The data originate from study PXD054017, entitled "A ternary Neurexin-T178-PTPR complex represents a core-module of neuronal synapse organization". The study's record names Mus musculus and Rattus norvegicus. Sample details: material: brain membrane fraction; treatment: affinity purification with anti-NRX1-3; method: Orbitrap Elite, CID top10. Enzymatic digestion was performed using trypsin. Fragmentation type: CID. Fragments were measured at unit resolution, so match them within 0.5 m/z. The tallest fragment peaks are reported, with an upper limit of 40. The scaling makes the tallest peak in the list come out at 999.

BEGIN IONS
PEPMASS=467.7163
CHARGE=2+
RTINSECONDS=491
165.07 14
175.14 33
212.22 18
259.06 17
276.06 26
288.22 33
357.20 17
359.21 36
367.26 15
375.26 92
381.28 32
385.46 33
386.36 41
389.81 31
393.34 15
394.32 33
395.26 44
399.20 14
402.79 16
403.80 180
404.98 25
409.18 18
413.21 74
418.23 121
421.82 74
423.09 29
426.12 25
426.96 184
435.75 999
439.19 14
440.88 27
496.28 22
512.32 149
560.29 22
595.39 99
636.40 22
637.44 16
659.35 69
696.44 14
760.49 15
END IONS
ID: M(ox)QM(ox)HSLR (secure)
Precursor error: +2.1 ppm
Explained intensity: 20%
Bond coverage: 6 of 6
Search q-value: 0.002
Observed mass: 933.418 Da
Order taken from the database: none
What each peak is: 512.32 (y4) | 375.26 (y3) | 659.35 (y5) | 395.26 (a3) | 175.14 (y1) | 288.22 (y2) | 394.32 (y6²⁺) | 423.09 (b3) | 276.06 (b2) | 560.29 (b4) | 259.06 (b2-NH3)